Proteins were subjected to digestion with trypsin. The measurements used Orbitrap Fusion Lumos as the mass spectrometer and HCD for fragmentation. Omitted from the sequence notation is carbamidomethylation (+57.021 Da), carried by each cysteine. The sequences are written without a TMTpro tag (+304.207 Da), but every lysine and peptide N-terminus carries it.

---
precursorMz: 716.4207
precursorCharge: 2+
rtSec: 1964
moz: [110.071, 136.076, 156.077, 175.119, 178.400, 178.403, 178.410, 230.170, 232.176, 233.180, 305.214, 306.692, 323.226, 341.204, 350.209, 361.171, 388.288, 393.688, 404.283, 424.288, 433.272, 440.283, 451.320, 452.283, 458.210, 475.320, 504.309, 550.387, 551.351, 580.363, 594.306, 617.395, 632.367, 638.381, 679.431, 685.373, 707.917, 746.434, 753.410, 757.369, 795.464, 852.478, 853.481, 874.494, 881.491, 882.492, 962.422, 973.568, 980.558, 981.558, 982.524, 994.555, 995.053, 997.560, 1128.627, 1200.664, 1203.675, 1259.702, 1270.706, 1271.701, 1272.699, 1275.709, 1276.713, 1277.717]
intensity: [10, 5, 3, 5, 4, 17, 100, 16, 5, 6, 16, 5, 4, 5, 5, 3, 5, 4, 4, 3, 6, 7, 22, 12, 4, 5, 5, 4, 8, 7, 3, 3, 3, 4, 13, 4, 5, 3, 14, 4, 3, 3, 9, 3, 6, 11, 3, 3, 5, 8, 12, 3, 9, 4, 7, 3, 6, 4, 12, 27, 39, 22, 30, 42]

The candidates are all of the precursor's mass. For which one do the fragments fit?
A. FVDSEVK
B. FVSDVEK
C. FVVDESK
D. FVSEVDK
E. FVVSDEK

It's B: FVSDVEK. Ion matches (b and y): 8 for A, 10 for B, 5 for C, 6 for D and 7 for E.

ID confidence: 99%
Marked peaks:
ion	m/z
whole tag	305.214
a1	424.288
y1	451.320
b1	452.283
b2	551.351
y2	580.363
b3	638.381
y3	679.431
b4	753.410
b5	852.478
y5	881.491
y6	980.558